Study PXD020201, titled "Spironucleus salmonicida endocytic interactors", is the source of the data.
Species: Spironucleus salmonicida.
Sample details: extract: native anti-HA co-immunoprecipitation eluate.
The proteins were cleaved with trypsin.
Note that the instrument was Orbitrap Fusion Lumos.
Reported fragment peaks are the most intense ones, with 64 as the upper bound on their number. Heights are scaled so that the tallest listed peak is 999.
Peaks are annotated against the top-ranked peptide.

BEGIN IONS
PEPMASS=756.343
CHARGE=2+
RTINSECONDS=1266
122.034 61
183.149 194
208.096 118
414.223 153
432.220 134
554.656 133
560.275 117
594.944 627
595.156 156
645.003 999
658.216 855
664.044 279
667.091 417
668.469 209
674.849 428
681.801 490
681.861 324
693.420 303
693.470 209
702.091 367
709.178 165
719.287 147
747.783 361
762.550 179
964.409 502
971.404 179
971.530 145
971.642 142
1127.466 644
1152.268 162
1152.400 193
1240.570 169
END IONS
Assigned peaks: y3 +EQR (432.220), y4 +Q (560.275), y8 (964.409), y9 +Y (1127.466), y10 +L (1240.570)
Candidates:
1) SSPLYGTMDQEQR (90%)
Modified residues: none
Formula: C62H98N18O24S
Share of listed intensity explained: 16%
Protein match: ATP-dependent RNA helicase (SS50377_14059, V6LZ07)
Position in protein: 297-309
Taxon: Spironucleus salmonicida